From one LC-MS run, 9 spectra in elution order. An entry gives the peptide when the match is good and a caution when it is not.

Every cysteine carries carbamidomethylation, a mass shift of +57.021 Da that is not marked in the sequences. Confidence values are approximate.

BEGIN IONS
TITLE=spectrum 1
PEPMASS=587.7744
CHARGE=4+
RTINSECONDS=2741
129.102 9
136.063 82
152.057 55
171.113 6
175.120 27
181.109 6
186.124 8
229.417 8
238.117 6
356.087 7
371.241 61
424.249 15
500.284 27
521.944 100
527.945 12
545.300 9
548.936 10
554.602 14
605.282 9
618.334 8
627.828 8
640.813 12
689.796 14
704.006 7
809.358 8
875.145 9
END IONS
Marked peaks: 175.120: y1 +R | 371.241: y3 +PV | 186.124: y3^2+ | 500.284: y4 +E | 689.796: b13^2+ | 640.813: b13-98^2+
Possible identities:
1) GSES(ph)PRPNPPHAAPTGSQEPVR (prob. 45%)
2) GS(ph)ESPRPNPPHAAPTGSQEPVR (prob. 15%)
Too few site-determining ions to place the modification firmly.

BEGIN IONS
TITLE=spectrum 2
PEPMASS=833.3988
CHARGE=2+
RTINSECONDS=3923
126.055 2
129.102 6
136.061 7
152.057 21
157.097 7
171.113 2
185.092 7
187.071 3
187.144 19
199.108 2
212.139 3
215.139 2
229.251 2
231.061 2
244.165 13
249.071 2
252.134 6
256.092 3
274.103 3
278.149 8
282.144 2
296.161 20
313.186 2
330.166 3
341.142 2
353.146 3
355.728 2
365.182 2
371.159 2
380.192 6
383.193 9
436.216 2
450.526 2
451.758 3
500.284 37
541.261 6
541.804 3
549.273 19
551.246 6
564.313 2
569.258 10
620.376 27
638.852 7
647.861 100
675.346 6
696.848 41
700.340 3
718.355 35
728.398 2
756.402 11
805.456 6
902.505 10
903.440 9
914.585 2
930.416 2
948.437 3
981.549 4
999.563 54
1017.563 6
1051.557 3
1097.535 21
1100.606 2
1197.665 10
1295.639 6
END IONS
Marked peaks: 244.165: y2 +PK | 718.355: y6 | 903.440: y8 +GQ | 1097.535: y10 +PP | 549.273: y10^2+ | 1295.639: y12 +PT | 696.848: y13^2+ +P | 187.071: b2 +GE | 274.103: b3 +S | 371.159: b4 +P | 569.258: b6 +PT | 948.437: b10 | 129.102: y1-18 | 313.186: y3-98 | 620.376: y6-98 | 700.340: y6-18 | 805.456: y8-98 | 902.505: y9-98 | 451.758: y9-98^2+ | 999.563: y10-98 | 500.284: y10-98^2+ | 1100.606: y11-98 | 1197.665: y12-98 | 647.861: y13-98^2+ | 256.092: b3-18 | 353.146: b4-18 | 551.246: b6-18 | 930.416: b10-18 | 541.261: a6 | 157.097: internal SP-28 | 171.113: internal PT-28 | 185.092: internal SP | 199.108: internal PT | 252.134: internal PPG | 278.149: internal PPT-18 | 282.144: internal SPP | 296.161: internal PPT | 380.192: internal PPGQ | 383.193: internal SPPT
Possible identities:
1) GESPPTPPGQPPIS(ph)PK (prob. 99%)
Error: +1.2 ppm
Cleavages seen: 7 of 15

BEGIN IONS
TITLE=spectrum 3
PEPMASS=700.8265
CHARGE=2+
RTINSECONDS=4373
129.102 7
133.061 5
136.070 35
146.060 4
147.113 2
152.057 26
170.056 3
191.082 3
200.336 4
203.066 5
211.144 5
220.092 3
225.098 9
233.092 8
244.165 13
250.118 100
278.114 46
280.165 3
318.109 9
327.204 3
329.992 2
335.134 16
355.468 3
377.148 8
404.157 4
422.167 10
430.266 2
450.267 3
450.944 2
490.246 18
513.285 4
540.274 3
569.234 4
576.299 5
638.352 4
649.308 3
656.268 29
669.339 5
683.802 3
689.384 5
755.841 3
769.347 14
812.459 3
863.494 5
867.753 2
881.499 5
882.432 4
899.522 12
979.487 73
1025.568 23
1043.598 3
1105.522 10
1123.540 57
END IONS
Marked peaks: 147.113: y1 +K | 244.165: y2 +P | 569.234: y5 +GST(ph) | 656.268: y6 +S | 769.347: y7 +I | 882.432: y8 +L | 979.487: y9 +P | 490.246: y9^2+ | 1123.540: y11 +GS | 278.114: b2 +NY | 335.134: b3 +G | 422.167: b4 +S | 129.102: y1-18 | 327.204: y3-98 | 1025.568: y11-98 | 1105.522: y11-18 | 513.285: y11-98^2+ | 318.109: b3-17 | 404.157: b4-18 | 250.118: a2 | 211.144: internal PL
Possible identities:
1) NYGSPLISGST(ph)PK (prob. 85%)
2) NYGSPLISGS(ph)TPK (prob. 15%)
Too few site-determining ions to place the modification firmly.
Error: -0.0 ppm
Cleavages seen: 9 of 12

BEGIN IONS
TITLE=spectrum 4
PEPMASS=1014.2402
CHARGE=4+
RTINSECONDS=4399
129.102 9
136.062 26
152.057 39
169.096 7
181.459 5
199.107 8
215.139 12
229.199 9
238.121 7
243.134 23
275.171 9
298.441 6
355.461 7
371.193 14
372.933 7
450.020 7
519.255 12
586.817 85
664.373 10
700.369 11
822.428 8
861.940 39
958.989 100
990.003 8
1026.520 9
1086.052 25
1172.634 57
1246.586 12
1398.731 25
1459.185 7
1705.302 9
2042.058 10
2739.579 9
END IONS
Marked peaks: 275.171: y2 +QK | 664.373: y5 +LFE | 1172.634: y10 | 586.817: y10^2+ | 1398.731: y12 +PE | 243.134: b2 +LE | 371.193: b3 +Q | 129.102: y1-18 | 861.940: y16-98^2+ | 958.989: y18-98^2+ | 1246.586: y24-17^2+ | 215.139: a2 | 169.096: internal AP | 199.107: internal PT
Possible identities:
1) LEQPEEDKYSKPTAPAPSAPPS(ph)PSAPEPPKADLFEQK (prob. 50%)
2) LEQPEEDKYSKPTAPAPSAPPSPS(ph)APEPPKADLFEQK (prob. 10%)
Too few site-determining ions to place the modification firmly.

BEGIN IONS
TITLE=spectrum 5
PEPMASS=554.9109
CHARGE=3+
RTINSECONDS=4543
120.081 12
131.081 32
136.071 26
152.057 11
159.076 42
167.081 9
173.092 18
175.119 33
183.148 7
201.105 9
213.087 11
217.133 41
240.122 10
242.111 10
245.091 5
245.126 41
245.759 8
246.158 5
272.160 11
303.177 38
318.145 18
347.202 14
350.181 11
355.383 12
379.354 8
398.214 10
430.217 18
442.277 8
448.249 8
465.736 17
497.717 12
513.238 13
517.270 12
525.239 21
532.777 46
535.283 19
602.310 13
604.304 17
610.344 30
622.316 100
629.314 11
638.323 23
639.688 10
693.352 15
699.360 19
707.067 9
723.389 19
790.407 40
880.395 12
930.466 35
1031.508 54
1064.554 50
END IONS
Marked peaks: 175.119: y1 +R | 246.158: y2 +A | 347.202: y3 +T | 448.249: y4 +T | 535.283: y5 +S | 622.316: y6 +S | 693.352: y7 +A | 790.407: y8 +P | 159.076: b2 +SA | 517.270: y5-18 | 604.304: y6-18 | 430.217: y9-98^2+ | 930.466: y10-98 | 465.736: y10-98^2+ | 1031.508: y11-98 | 638.323: y13-98^2+ | 131.081: a2 | 173.092: internal TA | 217.133: internal PF-28 | 245.126: internal PF | 120.081: imm. F
Possible identities:
1) SAMPFTAS(ph)PASSTTAR (prob. 99%)
Error: -0.7 ppm
Cleavages seen: 9 of 15

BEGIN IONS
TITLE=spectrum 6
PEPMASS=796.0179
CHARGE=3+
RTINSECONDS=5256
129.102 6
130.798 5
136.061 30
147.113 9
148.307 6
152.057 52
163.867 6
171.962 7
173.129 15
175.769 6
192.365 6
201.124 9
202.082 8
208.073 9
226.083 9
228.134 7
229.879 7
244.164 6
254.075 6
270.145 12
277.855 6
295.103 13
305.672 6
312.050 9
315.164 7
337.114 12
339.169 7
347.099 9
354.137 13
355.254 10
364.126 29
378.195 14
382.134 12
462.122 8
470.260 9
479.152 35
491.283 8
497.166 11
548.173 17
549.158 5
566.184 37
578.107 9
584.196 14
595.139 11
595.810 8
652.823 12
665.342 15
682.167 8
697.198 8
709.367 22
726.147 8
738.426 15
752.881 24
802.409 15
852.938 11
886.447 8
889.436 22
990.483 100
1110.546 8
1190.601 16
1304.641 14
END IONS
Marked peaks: 147.113: y1 +K | 378.195: y4 +GSS | 491.283: y5 +I | 665.342: y7 +SS | 802.409: y8 +H | 889.436: y9 +S | 990.483: y10 +T | 1190.601: y12 +SI | 595.810: y12^2+ | 1304.641: y13 +N | 652.823: y13^2+ | 709.367: y14^2+ +L | 752.881: y15^2+ +S | 852.938: y17^2+ +IS | 226.083: b2 +(pyro)-QN | 595.139: b5 +S(ph)SD | 682.167: b6 +S | 129.102: y1-18 | 208.073: b2-18 | 295.103: b3-98 | 382.134: b4-98 | 497.166: b5-98 | 578.107: b5-17 | 584.196: b6-98 | 173.129: internal SI-28 | 201.124: internal SI | 202.082: internal NS | 228.134: internal LN | 315.164: internal SLN
Possible identities:
1) (pyro)-QNS(ph)SDSISSLNSITSHSSIGSSK (prob. 80%)
2) (pyro)-QNSS(ph)DSISSLNSITSHSSIGSSK (prob. 15%)
Too few site-determining ions to place the modification firmly.

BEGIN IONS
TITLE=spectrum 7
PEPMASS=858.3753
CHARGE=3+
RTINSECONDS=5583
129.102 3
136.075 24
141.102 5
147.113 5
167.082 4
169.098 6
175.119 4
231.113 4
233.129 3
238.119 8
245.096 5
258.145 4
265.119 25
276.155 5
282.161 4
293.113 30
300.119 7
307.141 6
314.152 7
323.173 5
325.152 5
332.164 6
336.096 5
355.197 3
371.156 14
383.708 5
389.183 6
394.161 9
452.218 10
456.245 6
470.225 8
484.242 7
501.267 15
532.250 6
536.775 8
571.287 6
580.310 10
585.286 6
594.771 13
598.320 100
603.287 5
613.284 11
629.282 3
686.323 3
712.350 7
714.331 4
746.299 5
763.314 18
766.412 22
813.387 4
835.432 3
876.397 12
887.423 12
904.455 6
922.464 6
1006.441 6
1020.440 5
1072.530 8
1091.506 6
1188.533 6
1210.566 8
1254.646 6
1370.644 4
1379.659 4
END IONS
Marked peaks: 147.113: y1 +K | 276.155: y2 +E | 501.267: y4 +PQ | 598.320: y5 +P | 766.412: y7 +PA | 383.708: y7^2+ | 1020.440: y9 +SS(ph) | 1188.533: y11 +PA | 594.771: y11^2+ | 293.113: b2 +YE | 394.161: b3 +T | 1006.441: b9 | 129.102: y1-18 | 258.145: y2-18 | 484.242: y4-17 | 580.310: y5-18 | 835.432: y8-98 | 922.464: y9-98 | 629.282: y12-98^2+ | 1370.644: y13-98 | 746.299: b7-18 | 265.119: a2 | 141.102: internal PA-28 | 169.098: internal PA | 300.119: internal PSD | 323.173: internal PPQ | 336.096: internal S(ph)PA | 371.156: internal PSDA | 452.218: internal PPQE | 613.284: internal PSDAIE | 136.075: imm. Y
Possible identities:
1) YETPSDAIEVIS(ph)PASS(ph)PAPPQEK (prob. 85%)
2) YETPSDAIEVIS(ph)PAS(ph)SPAPPQEK (prob. 15%)
Too few site-determining ions to place the modification firmly.
Error: +0.7 ppm
Cleavages seen: 10 of 22

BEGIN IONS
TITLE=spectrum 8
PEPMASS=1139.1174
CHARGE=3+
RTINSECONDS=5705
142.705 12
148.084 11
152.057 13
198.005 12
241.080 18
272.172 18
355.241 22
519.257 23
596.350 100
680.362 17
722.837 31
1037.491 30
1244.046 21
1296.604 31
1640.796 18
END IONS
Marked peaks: 272.172: y2 +PR | 596.350: y5 +PIN | 1037.491: y9 | 519.257: y9^2+ | 1296.604: y11 +CV
Possible identities:
1) EDEES(ph)NEGDSDDTDLQIFCVSCGHPINPR (prob. 25%)
2) EDEESNEGDS(ph)DDTDLQIFCVSCGHPINPR (prob. 25%)
3) EDEESNEGDSDDT(ph)DLQIFCVSCGHPINPR (prob. 10%)
Too few site-determining ions to place the modification firmly.

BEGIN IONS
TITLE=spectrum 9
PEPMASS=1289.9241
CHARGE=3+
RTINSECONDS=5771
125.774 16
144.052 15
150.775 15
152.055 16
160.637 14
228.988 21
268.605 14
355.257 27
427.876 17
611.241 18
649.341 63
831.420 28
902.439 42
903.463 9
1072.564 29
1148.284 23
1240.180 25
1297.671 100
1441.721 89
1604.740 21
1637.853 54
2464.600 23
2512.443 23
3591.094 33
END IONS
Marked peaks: 831.420: y7 | 902.439: y8 +A | 1072.564: y10 +GL | 1297.671: y12 +PQ | 649.341: y12^2+ | 1441.721: y14 +GS | 1637.853: y16 +PV | 1604.740: b15
Possible identities:
1) ALASIYSPDHSSNNFSSS(ph)PSTPVGSPQGLAGTSQWPR (prob. 30%)
2) ALASIYSPDHSSNNFSSSPST(ph)PVGSPQGLAGTSQWPR (prob. 5%)
3) ALASIYSPDHSSNNFSS(ph)SPSTPVGSPQGLAGTSQWPR (prob. 5%)
4) ALASIYS(ph)PDHSSNNFSSSPSTPVGSPQGLAGTSQWPR (prob. 5%)
Too few site-determining ions to place the modification firmly.

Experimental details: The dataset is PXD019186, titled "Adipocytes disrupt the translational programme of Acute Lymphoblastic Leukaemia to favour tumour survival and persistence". Sample from Homo sapiens. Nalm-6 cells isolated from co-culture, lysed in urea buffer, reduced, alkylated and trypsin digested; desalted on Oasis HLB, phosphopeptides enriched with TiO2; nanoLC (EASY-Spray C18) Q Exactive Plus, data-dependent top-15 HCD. Sample details: strain: Nalm-6; material: leukaemia cells isolated from co-culture; health: acute lymphoblastic leukaemia; medium: RPMI 1640 with 10% FBS; extract: phosphopeptides (TiO2 enrichment). The peptides result from digestion with trypsin.